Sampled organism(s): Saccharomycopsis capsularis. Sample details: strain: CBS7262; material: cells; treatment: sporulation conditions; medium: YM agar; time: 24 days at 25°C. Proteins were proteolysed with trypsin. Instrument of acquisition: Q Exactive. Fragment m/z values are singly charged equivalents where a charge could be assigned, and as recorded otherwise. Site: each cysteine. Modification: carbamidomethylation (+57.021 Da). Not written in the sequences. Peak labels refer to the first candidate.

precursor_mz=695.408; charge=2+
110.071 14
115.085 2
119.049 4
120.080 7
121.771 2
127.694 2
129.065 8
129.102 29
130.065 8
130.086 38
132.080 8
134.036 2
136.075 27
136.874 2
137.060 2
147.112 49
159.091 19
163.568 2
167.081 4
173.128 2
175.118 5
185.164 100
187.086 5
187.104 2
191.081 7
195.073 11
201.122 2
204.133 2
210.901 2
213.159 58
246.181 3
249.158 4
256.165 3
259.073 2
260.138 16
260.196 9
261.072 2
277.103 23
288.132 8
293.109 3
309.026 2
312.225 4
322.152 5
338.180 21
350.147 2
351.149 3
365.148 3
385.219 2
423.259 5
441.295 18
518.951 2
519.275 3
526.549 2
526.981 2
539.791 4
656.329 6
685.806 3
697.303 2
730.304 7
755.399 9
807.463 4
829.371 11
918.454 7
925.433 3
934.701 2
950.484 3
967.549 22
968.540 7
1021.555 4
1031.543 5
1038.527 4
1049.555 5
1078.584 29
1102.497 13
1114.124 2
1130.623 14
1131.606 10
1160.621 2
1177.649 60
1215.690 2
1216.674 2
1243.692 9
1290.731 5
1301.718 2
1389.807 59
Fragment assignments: 147.112 [y(1)], 260.196 [y(2)], 423.259 [y(3)], 807.463 [y(6)], 1021.555 [y(8)], 1078.584 [y(9)], 539.791 [y(9)++], 1177.649 [y(10)], 1290.731 [y(11)], 213.159 [b(2)], 312.225 [b(3)], 967.549 [b(9)], 1130.623 [b(10)], 1243.692 [b(11)], 129.102 [y(1)-H2O], 130.086 [y(1)-NH3], 1160.621 [y(10)-NH3], 185.164 [a(2)], 1389.807 [precursor], 256.165 [internal-VGV], 385.219 [internal-DRL], 136.075 [Imm-Y]
Sequences that fit: {"VIVGVDRLDYIK": "99%"}
Cleavages seen: 8 of 11
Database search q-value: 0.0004
Source protein: Trehalose-6-phosphate synthase (DASC09_042690, A0AAV5QR85)
Observed mass: 1388.801 Da
Order taken from the database: V5-D6, R7-D9